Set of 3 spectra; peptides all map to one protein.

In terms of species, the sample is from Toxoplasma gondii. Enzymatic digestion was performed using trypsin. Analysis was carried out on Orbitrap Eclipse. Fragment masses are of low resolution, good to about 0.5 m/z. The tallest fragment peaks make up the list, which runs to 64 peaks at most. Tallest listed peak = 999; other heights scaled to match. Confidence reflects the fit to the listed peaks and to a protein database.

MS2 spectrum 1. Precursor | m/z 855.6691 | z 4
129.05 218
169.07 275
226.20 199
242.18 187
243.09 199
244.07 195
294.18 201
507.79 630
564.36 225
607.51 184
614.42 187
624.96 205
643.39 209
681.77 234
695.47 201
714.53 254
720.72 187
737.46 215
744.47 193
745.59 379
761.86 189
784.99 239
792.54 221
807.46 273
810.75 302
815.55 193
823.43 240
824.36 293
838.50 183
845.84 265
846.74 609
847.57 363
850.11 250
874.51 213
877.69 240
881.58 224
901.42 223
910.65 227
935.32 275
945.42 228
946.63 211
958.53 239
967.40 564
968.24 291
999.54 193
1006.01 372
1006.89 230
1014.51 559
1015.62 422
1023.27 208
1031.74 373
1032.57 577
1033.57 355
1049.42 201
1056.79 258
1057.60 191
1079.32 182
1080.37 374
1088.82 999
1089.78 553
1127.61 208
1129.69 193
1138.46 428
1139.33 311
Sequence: LQVQM[Oxidation]EEASLVNENQAEEIEALKAELAEM[Oxidation]K
Est. probability: 0.99
Labelled peaks:
y_19^2+	1088.82
b_9	1032.57
y_17^2+	967.40
b_9-18	1014.51
y_20^2+	1138.46
b_9-18 M+1	1015.62
b_6	745.59
y_18^2+	1031.74
b_9 M+1	1033.57
y_14^2+	810.75
y_7	807.46
b_8	945.42
b_7	874.51
b_10-18	1127.61
y_11^2+	624.96
y_2	294.18
b_2	242.18
y_5	607.51

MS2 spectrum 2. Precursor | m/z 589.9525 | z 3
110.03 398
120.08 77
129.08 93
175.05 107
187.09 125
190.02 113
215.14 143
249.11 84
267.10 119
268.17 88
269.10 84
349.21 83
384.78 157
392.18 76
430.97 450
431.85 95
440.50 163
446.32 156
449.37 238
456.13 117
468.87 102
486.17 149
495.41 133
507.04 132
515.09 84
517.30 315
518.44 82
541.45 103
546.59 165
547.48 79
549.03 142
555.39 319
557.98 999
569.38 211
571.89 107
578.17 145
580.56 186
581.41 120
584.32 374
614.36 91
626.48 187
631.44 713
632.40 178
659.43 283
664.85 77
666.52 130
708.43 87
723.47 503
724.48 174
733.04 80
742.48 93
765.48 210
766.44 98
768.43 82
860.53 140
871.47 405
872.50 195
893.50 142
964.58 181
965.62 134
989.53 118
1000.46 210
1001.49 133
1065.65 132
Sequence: EREPFPDEHNATLGR
Est. probability: 0.99
Labelled peaks:
y_6	631.44
b_7	871.47
H immonium	110.03
p-18^3+	584.32
y_10^2+	555.39
y_5	517.30
b_5	659.43
y_8^2+	449.37
b_9^2+	569.38
b_8	1000.46
b_7 M+1	872.50
b_10^2+	626.48
y_6 M+1	632.40
y_7^2+	384.78
y_4	446.32
y_2-17	215.14
b_8 M+1	1001.49
y_9^2+	507.04
y_1	175.05
y_6-17	614.36
y_5 M+1	518.44
y_7	768.43
F immonium	120.08

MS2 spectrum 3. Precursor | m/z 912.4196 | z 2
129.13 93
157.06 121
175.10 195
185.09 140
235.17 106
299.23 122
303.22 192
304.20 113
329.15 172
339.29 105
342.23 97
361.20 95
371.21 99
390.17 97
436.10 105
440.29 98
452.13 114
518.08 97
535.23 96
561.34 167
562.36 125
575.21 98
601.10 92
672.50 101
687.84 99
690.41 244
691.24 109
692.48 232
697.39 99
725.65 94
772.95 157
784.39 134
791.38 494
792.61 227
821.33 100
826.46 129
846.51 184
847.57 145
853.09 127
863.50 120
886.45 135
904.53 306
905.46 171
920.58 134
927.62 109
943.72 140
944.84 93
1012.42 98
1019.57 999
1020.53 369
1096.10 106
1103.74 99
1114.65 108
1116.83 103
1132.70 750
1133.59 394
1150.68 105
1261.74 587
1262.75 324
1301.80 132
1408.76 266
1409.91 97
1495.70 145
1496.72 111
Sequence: VGGDSFELDLTEEEQR
Est. probability: 0.99
Labelled peaks:
y_8	1019.57
y_9	1132.70
y_10	1261.74
y_6	791.38
y_9 M+1	1133.59
y_8 M+1	1020.53
y_10 M+1	1262.75
y_7	904.53
y_11	1408.76
y_5	690.41
b_7	692.48
y_1	175.10
y_2	303.22
b_4	329.15
y_7 M+1	905.46
y_4	561.34
y_12	1495.70
y_7-18	886.45
b_9	920.58
b_2	157.06
y_12 M+1	1496.72
y_5 M+1	691.24
y_9-18	1114.65
y_11 M+1	1409.91
a_6	535.23
a_2	129.13

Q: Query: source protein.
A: Myosin light chain 3, related protein (TGME49_250840, S8EP93).

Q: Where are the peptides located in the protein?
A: EREPFPDEHNATLGR (152-166), VGGDSFELDLTEEEQR (325-340), LQVQMEEASLVNENQAEEIEALKAELAEMK (477-506).

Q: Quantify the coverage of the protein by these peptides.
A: 61 of the 885 residues, or 7%.